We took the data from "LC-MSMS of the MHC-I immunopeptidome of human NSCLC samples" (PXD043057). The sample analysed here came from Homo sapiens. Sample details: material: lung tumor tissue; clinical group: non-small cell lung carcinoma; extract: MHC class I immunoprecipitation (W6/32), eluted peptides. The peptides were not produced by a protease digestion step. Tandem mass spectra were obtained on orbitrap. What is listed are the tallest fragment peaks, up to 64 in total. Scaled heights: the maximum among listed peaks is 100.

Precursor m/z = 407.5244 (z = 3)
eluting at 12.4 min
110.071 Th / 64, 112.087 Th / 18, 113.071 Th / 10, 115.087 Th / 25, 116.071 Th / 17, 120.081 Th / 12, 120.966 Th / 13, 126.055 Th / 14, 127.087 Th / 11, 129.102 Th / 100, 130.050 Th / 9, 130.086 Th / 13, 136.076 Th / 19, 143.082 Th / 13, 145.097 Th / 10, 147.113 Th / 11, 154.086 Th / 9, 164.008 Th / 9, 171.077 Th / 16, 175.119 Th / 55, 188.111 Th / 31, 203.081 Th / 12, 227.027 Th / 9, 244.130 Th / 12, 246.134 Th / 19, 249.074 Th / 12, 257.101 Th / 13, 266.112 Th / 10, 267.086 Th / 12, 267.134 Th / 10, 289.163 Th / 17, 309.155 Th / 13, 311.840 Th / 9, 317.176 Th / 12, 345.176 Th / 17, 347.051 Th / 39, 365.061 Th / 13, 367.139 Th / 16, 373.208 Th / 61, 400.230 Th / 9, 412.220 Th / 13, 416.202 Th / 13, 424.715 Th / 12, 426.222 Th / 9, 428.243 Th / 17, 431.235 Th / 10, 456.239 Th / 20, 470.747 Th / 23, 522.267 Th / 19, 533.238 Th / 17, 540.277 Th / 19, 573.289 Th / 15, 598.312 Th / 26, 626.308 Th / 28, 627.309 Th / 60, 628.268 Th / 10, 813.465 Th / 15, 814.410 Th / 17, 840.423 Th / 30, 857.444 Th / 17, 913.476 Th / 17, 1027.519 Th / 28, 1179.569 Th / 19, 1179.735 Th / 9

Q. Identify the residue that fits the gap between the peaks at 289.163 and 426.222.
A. For a gap of 137.059, the match is histidine (H), with residue mass 137.059.

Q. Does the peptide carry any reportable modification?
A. Yes, specifically oxidation on M3.

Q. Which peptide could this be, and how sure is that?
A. ESM[+15.9949]QRFHNR, probability 99%

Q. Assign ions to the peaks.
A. y1 at 175.119, y2 at 289.163, y3 at 426.222, y4 at 573.289, y6 at 857.444, y6-NH3 at 840.423, y8-CH4SO at 1027.519, imm H at 110.071, imm R-NH3 at 112.087, imm F at 120.081

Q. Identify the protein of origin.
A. Pre-mRNA-processing-splicing factor 8 (PRPF8, Q6P2Q9), residues 1235 to 1243.